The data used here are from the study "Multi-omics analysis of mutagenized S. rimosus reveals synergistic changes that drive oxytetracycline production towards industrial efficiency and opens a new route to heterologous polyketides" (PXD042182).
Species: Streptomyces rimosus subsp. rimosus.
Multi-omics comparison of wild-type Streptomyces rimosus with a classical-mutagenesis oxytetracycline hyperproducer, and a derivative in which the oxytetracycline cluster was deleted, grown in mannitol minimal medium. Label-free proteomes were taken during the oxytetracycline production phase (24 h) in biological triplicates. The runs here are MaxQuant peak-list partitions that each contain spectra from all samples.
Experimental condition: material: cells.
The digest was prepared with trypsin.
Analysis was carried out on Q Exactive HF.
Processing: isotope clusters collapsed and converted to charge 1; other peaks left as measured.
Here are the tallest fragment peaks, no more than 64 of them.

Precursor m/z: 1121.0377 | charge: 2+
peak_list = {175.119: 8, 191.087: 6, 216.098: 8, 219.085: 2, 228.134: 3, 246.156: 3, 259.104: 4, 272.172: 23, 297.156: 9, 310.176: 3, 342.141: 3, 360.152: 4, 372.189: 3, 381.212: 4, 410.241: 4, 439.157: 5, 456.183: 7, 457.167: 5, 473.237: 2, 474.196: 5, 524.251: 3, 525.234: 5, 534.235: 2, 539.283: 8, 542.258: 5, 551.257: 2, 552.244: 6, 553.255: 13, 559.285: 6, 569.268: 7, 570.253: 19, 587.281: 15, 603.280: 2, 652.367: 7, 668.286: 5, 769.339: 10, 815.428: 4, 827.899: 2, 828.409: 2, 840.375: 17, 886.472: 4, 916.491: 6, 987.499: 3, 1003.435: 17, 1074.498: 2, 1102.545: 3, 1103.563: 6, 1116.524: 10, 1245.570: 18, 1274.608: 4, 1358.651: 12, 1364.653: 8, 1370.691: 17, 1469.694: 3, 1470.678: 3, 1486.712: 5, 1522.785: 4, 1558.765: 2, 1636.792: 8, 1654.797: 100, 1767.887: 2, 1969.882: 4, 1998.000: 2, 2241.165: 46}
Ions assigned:
- y2 +YK, 310.18
- y3 +A, 381.21
- y6 +DGD, 668.29
- y7 +T, 769.34
- y8 +A, 840.38
- y9 +Y, 1003.44
- y10 +L, 1116.52
- y11 +E, 1245.57
- y12 +I, 1358.65
- y13 +Q, 1486.71
- y15 +PA, 1654.80
- y15++, 827.90
- y16 +L, 1767.89
- b2 +NT, 216.10
- b4 +GS, 360.15
- b5 +N, 474.20
- b6 +L, 587.28
- y13-NH3, 1469.69
- y15-H2O, 1636.79
- b4-H2O, 342.14
- b5-H2O, 456.18
- b5-NH3, 457.17
- b6-H2O, 569.27
- b6-NH3, 570.25
- a6, 559.29
- int(NL), 228.13
- int(GSN), 259.10
- int(PAQ), 297.16
- int(GSNL), 372.19
- int(LPAQ), 410.24
- int(PAQIE), 539.28
- int(PAQIEL), 652.37
Peptide call: NTGSNLPAQIELYATDGDAYK
Confidence in the match: confident, 99%
PTMs: none
Calculated monoisotopic mass: 2240.0597 Da
Mass error: +0.5 ppm
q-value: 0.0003
Organism: Streptomyces rimosus
Observed mass: 2240.061 Da